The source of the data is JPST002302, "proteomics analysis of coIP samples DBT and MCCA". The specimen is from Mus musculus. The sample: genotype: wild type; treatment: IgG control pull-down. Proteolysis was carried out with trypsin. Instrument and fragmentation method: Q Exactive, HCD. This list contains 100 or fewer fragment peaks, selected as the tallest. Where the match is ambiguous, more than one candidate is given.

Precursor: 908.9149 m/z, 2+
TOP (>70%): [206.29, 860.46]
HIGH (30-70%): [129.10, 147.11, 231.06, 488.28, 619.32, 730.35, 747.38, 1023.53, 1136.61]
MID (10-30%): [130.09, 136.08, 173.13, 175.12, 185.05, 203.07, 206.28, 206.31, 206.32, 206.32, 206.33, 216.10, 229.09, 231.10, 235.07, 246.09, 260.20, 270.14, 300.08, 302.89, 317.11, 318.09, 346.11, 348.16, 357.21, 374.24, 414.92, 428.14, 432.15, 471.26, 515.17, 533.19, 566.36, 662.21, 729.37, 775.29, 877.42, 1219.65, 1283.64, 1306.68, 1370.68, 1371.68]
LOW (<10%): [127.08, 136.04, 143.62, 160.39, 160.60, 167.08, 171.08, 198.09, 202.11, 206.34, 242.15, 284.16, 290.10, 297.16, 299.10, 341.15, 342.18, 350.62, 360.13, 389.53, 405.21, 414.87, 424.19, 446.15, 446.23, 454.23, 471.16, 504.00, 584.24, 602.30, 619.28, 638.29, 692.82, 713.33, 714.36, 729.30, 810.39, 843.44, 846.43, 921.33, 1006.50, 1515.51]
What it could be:
1. DDSQSM[+15.9949]LYLQMNNLK with an M+1 precursor (prob. 90%)
Chemical formula: C75H122N20O28S2; Monoisotopic mass: 1814.8179 Da; Share of listed intensity explained: 63%; Bond coverage: 13 of 14; Observed mass: 1815.815 Da (M+1 peak)
Assigned peaks: 147.11 (y1), 260.20 (y2), 374.24 (y3), 488.28 (y4), 619.32 (y5), 747.38 (y6), 860.46 (y7), 1023.53 (y8), 1136.61 (y9), 1283.64 (y10), 1370.68 (y11), 231.06 (b2), 318.09 (b3), 446.15 (b4), 533.19 (b5), 129.10 (y1-H2O), 130.09 (y1-NH3), 357.21 (y3-NH3), 471.26 (y4-NH3), 602.30 (y5-NH3), 730.35 (y6-NH3), 843.44 (y7-NH3), 1006.50 (y8-NH3), 1219.65 (y10-CH4SO), 1306.68 (y11-CH4SO), 300.08 (b3-H2O), 428.14 (b4-H2O), 515.17 (b5-H2O), 662.21 (b6-H2O), 729.30 (b7-CH4SO), 775.29 (b7-H2O), 203.07 (a2), 290.10 (a3), 198.09 (SQ-H2O internal), 216.10 (SQ internal), 229.09 (NN internal), 235.07 (SM[+15.9949] internal), 242.15 (LQ internal), 246.09 (MN internal), 342.18 (NNL internal), 348.16 (SM[+15.9949]L internal), 360.13 (MNN internal), 405.21 (YLQ internal), 424.19 (M[+15.9949]LY internal), 136.08 (immonium Y), 1371.68 (y11 iso1)